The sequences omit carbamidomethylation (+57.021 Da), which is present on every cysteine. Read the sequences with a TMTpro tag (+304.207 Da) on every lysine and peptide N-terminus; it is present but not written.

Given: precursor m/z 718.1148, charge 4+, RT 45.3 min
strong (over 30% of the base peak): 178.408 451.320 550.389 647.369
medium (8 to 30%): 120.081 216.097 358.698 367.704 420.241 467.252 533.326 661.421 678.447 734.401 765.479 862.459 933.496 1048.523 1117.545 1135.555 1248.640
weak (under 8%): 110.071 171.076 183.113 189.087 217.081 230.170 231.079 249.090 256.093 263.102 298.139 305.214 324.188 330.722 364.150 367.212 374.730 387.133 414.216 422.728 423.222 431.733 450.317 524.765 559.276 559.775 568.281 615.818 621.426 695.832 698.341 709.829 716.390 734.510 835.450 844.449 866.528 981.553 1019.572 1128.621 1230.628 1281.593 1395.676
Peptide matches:
1. DLNSQADSLM[Oxidation]TSSAFDTSQVK [0.99]
PTMs: oxidation on M10
Theoretical neutral mass: 2868.4308 Da
Bond coverage: 17 of 20
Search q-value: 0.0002
Source protein: Spectrin alpha chain, non-erythrocytic 1 (SPTAN1, Q13813)
Protein's organism: Homo sapiens
Measured neutral mass: 2868.430 Da
What each peak is: y(1) at 451.320; y(2) at 550.389; b(3) at 647.369; b(5) at 862.459; b(1) at 420.241; b(2) at 533.326; b(7) at 1048.523; b(6) at 933.496; b(4) at 734.401; y(3) at 678.447; b(9) at 1248.640; b(8) at 1135.555; b(8)-H2O at 1117.545; y(4) at 765.479; internal SQ at 216.097; immonium F at 120.081; y(3)-NH3 at 661.421; internal M[Oxidation]T at 249.090; y(6) at 981.553; y(5) at 866.528; internal FD at 263.102; y(7) at 1128.621; b(4)-H2O at 716.390; internal DT at 217.081; tag ion at 305.214; b(9)-H2O at 1230.628; internal TS at 189.087; b(5)-H2O at 844.449; internal M[Oxidation]T-H2O at 231.079; internal FDT at 364.150; y(4)-NH3++ at 374.730; b(10) at 1395.676; internal TS-H2O at 171.076

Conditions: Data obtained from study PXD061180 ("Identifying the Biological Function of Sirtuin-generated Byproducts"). Species: Homo sapiens. Sample details: strain: HCT116; material: cell lysate; extract: soluble fraction after 48-58 °C heat gradient; multiplexed treatments: water control, O-acetyl-ADP-ribose, ADP-ribose, nicotinamide, NAD, AMP (1 mM each). Digestion enzyme: trypsin. Spectra were recorded on Orbitrap Fusion Lumos using HCD fragmentation.